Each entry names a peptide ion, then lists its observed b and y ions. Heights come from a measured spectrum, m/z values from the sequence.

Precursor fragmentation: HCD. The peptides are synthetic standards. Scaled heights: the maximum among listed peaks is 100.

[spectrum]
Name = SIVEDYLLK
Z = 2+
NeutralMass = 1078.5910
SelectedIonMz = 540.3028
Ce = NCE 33
1. 879.482 | 100 "y(7)"
2. 201.123 | 60 "b(2)"
3. 780.414 | 43 "y(6)"
4. 651.371 | 21 "y(5)"
5. 260.197 | 13 "y(2)"
6. 536.344 | 12 "y(4)"
7. 373.281 | 8 "y(3)"
8. 147.113 | 8 "y(1)"
9. 440.245 | 5 "y(7)²⁺"
10. 300.192 | 4 "b(3)"
11. 992.566 | 1 "y(8)"

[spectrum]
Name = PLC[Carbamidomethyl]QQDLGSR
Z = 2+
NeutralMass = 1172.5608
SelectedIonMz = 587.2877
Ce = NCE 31
1. 963.431 | 100 "y(8)"
2. 211.144 | 53 "b(2)"
3. 175.119 | 51 "y(1)"
4. 803.401 | 44 "y(7)"
5. 482.219 | 43 "y(8)²⁺"
6. 432.257 | 42 "y(4)"
7. 675.342 | 35 "y(6)"
8. 1076.515 | 33 "y(9)"
9. 547.283 | 29 "y(5)"
10. 371.175 | 21 "b(3)"
11. 319.172 | 17 "y(3)"
12. 538.761 | 11 "y(9)²⁺"

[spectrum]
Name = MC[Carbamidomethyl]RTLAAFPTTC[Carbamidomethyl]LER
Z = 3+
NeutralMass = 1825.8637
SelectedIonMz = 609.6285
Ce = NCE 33
1. 876.424 | 100 "y(7)"
2. 804.385 | 71 "b(7)"
3. 438.716 | 46 "y(7)²⁺"
4. 951.454 | 40 "b(8)"
5. 779.372 | 38 "y(6)"
6. 678.324 | 33 "y(5)"
7. 733.348 | 19 "b(6)"
8. 577.276 | 12 "y(4)"
9. 175.119 | 10 "y(1)"
10. 662.311 | 5 "b(5)"
11. 417.246 | 5 "y(3)"
12. 367.178 | 4 "b(6)²⁺"
13. 1023.493 | 4 "y(8)"
14. 512.250 | 4 "y(8)²⁺"
15. 304.162 | 3 "y(2)"
16. 448.180 | 3 "b(3)"
17. 549.227 | 2 "b(4)"
18. 402.696 | 2 "b(7)²⁺"
19. 1094.530 | 1 "y(9)"
20. 848.419 | 1 "y(14)²⁺"
21. 331.659 | 1 "b(5)²⁺"
22. 762.362 | 1 "b(13)²⁺"
23. 339.666 | 1 "y(5)²⁺"
24. 476.231 | 1 "b(8)²⁺"
25. 275.117 | 1 "b(4)²⁺"
26. 768.404 | 1 "y(13)²⁺"
27. 292.078 | 1 "b(2)"
28. 524.757 | 1 "b(9)²⁺"
29. 289.142 | 1 "y(4)²⁺"
30. 690.353 | 1 "y(12)²⁺"
31. 1149.554 | 1 "b(10)"
32. 390.189 | 1 "y(6)²⁺"

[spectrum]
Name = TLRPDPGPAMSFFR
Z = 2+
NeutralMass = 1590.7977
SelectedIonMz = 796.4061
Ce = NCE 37
1. 1009.492 | 100 "y(9)"
2. 583.320 | 75 "b(5)"
3. 371.240 | 16 "b(3)"
4. 175.119 | 15 "y(1)"
5. 1221.572 | 9 "y(11)"
6. 215.139 | 7 "b(2)"
7. 737.394 | 5 "b(7)"
8. 905.484 | 5 "b(9)"
9. 855.418 | 4 "y(7)"
10. 912.440 | 4 "y(8)"
11. 428.213 | 3 "y(7)²⁺"
12. 505.250 | 3 "y(9)²⁺"
13. 469.256 | 3 "y(3)"
14. 556.288 | 2 "y(4)"
15. 1123.556 | 2 "b(11)"
16. 1124.519 | 2 "y(10)"
17. 758.365 | 2 "y(6)"
18. 453.246 | 2 "b(9)²⁺"

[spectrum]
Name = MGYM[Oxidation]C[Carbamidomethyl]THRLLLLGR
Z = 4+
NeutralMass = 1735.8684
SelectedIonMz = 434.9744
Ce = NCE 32
1. 619.861 | 100 "y(10)²⁺"
2. 693.379 | 54 "y(11)²⁺"
3. 489.322 | 43 "y(8)²⁺"
4. 175.119 | 39 "y(1)"
5. 539.846 | 39 "y(9)²⁺"
6. 345.224 | 33 "y(3)"
7. 458.309 | 33 "y(4)"
8. 232.140 | 22 "y(2)"
9. 420.793 | 17 "y(7)²⁺"
10. 535.950 | 16 "y(13)³⁺"
11. 462.588 | 14 "y(11)³⁺"
12. 571.393 | 13 "y(5)"
13. 516.943 | 7 "y(12)³⁺"
14. 684.477 | 6 "y(6)"
15. 413.577 | 5 "y(10)³⁺"
16. 326.550 | 3 "y(8)³⁺"

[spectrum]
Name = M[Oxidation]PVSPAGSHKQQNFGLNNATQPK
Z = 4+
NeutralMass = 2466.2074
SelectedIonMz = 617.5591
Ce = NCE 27
1. 772.395 | 100 "y(7)"
2. 658.352 | 74 "y(6)"
3. 244.166 | 59 "y(2)"
4. 473.272 | 57 "y(4)"
5. 544.309 | 51 "y(5)"
6. 942.500 | 39 "y(9)"
7. 791.875 | 33 "b(15)²⁺"
8. 565.947 | 30 "b(16)³⁺"
9. 641.976 | 28 "b(18)³⁺"
10. 708.691 | 27 "y(20)³⁺"
11. 774.065 | 24 "y(22)³⁺"
12. 528.249 | 22 "b(5)"
13. 528.253 | 22 "b(15)³⁺"
14. 741.714 | 22 "y(21)³⁺"
15. 386.701 | 21 "y(7)²⁺"
16. 603.962 | 20 "b(17)³⁺"
17. 848.417 | 19 "b(16)²⁺"
18. 885.479 | 18 "y(8)"
19. 344.164 | 18 "b(3)"
20. 509.245 | 17 "b(14)³⁺"
21. 604.643 | 17 "y(16)³⁺"
22. 245.095 | 16 "b(2)"
23. 679.680 | 16 "y(19)³⁺"
24. 689.830 | 16 "b(13)²⁺"
25. 443.243 | 13 "y(8)²⁺"
26. 431.196 | 12 "b(4)"
27. 763.364 | 12 "b(14)²⁺"
28. 666.339 | 10 "y(12)²⁺"
29. 665.655 | 10 "b(19)³⁺"
30. 602.309 | 9 "y(11)²⁺"
31. 372.224 | 8 "y(3)"
32. 699.337 | 7 "b(20)³⁺"
33. 632.809 | 6 "b(12)²⁺"
34. 730.368 | 5 "y(13)²⁺"
35. 147.113 | 4 "y(1)"
36. 460.223 | 4 "b(13)³⁺"
37. 504.750 | 3 "b(10)²⁺"
38. 329.680 | 3 "y(6)²⁺"

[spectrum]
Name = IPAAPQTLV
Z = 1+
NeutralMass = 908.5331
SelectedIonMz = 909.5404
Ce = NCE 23
1. 557.329 | 100 "y(5)"
2. 792.461 | 48 "b(8)"
3. 679.377 | 23 "b(7)"
4. 628.366 | 16 "y(6)"
5. 796.456 | 14 "y(8)"
6. 578.330 | 11 "b(6)"
7. 353.218 | 6 "b(4)"
8. 699.404 | 2 "y(7)"
9. 450.271 | 2 "b(5)"
10. 211.144 | 1 "b(2)"
11. 282.181 | 1 "b(3)"
12. 460.277 | 1 "y(4)"
13. 332.218 | 1 "y(3)"

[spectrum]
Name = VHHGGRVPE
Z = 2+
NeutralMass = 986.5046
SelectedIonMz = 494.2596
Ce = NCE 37
1. 751.385 | 100 "y(7)"
2. 614.326 | 81 "y(6)"
3. 237.135 | 61 "b(2)"
4. 376.196 | 60 "y(7)²⁺"
5. 245.113 | 24 "y(2)"
6. 444.725 | 13 "y(8)²⁺"
7. 557.304 | 7 "y(5)"
8. 374.194 | 7 "b(3)"
9. 322.672 | 2 "b(6)²⁺"
10. 644.338 | 1 "b(6)"
11. 148.060 | 1 "y(1)"

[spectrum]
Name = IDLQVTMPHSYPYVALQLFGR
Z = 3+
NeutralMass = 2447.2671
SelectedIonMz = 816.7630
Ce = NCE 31
1. 1163.657 | 100 "y(10)"
2. 824.436 | 65 "y(14)²⁺"
3. 229.118 | 62 "b(2)"
4. 804.473 | 52 "y(7)"
5. 1413.753 | 32 "y(12)"
6. 620.352 | 30 "y(5)"
7. 733.436 | 27 "y(6)"
8. 990.014 | 27 "y(17)²⁺"
9. 1647.864 | 25 "y(14)"
10. 1326.720 | 24 "y(11)"
11. 903.541 | 22 "y(8)"
12. 492.293 | 21 "y(4)"
13. 342.202 | 20 "b(3)"
14. 775.909 | 19 "y(13)²⁺"
15. 940.480 | 18 "y(16)²⁺"
16. 470.261 | 18 "b(4)"
17. 379.209 | 14 "y(3)"
18. 1066.604 | 11 "y(9)"
19. 889.956 | 10 "y(15)²⁺"
20. 1110.585 | 9 "y(19)²⁺"
21. 175.119 | 9 "y(1)"
22. 1054.043 | 9 "y(18)²⁺"
23. 232.140 | 8 "y(2)"
24. 1168.099 | 8 "y(20)²⁺"
25. 1550.811 | 7 "y(13)"
26. 1285.625 | 6 "b(11)"
27. 569.329 | 6 "b(5)"
28. 582.332 | 4 "y(10)²⁺"
29. 801.417 | 3 "b(7)"

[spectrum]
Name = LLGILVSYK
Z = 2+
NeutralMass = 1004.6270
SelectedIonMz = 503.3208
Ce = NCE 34
1. 779.466 | 100 "y(7)"
2. 227.175 | 42 "b(2)"
3. 284.197 | 33 "b(3)"
4. 147.113 | 29 "y(1)"
5. 397.208 | 27 "y(3)"
6. 609.361 | 25 "y(5)"
7. 892.550 | 21 "y(8)"
8. 496.277 | 20 "y(4)"
9. 310.176 | 14 "y(2)"
10. 722.445 | 9 "y(6)"